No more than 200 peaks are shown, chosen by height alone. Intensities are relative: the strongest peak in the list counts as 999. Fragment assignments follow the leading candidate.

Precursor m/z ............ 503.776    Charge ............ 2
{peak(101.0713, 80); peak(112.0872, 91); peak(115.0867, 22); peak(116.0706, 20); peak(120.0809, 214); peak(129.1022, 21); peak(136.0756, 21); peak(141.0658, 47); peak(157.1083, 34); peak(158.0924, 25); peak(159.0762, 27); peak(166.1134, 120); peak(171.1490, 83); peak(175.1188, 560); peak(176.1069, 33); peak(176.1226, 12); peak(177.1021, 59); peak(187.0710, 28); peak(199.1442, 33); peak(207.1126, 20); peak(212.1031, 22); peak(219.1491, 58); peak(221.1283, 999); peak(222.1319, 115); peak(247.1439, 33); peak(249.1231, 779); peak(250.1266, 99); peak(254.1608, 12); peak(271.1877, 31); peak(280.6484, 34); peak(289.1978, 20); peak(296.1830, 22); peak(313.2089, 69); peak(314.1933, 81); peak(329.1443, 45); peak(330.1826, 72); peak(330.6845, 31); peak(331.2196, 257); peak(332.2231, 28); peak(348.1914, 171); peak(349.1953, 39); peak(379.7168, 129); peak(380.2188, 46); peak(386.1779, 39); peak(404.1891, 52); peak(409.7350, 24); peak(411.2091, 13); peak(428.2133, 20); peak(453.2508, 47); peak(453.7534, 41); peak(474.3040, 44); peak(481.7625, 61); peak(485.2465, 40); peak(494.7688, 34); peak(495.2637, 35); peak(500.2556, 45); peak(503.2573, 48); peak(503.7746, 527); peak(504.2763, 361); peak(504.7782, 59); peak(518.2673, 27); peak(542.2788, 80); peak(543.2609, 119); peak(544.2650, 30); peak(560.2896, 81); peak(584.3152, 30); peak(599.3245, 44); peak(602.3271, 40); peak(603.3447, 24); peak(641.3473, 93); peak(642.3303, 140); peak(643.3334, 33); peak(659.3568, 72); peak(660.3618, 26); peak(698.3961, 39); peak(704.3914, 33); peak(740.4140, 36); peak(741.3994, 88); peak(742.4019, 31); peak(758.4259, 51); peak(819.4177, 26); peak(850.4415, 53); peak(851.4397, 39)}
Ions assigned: immonium R-NH3 (112.0872), immonium F (120.0809), y1-H2O (157.1083), y1-NH3 (158.0924), internal VV-CO (171.1490), y1 (175.1188), y1 13C (176.1226), internal VV (199.1442), internal FV-CO (219.1491), a2 (221.1283), a2 13C (222.1319), internal FV (247.1439), b2 (249.1231), b2 13C (250.1266), y5 2+ (280.6484), y2-H2O (313.2089), y2-NH3 (314.1933), internal VGGD (329.1443), y6 2+ (330.1826), y6 2+ 13C (330.6845), y2 (331.2196), y2 13C (332.2231), b3 (348.1914), b3 13C (349.1953), y7 2+ (379.7168), y7 2+ 13C (380.2188), internal GGDR (386.1779), y8 2+ (453.2508), y8 2+ 13C (453.7534), precursor-H2O 2+ (494.7688), precursor-NH3 2+ (495.2637), precursor 2+ (503.7746), precursor 2+ 13C (504.2763), precursor 2+ 13C2 (504.7782), y5-H2O (542.2788), y5-NH3 (543.2609), y5-NH3 13C (544.2650), y5 (560.2896), y6-H2O (641.3473), y6-NH3 (642.3303), y6-NH3 13C (643.3334), y6 (659.3568), y6 13C (660.3618), y7-H2O (740.4140), y7-NH3 (741.3994), y7-NH3 13C (742.4019), y7 (758.4259)
Rank 1: TFVVGGDRR (99%)
Modified residues: none
Formula: C43H71N15O13
Theoretical neutral mass: 1005.5356 Da
Explained intensity: 82%
Bonds covered: 6 of 8
From protein: Allophycocyanin alpha chain (apcA, P06112)
Measured neutral mass: 1005.537 Da
Residues the ladder does not order: G5-D7

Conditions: Sample organism: Synechococcus elongatus PCC 7942 = FACHB-805. The proteins underwent trypsin digestion. Spectrometer: Q Exactive.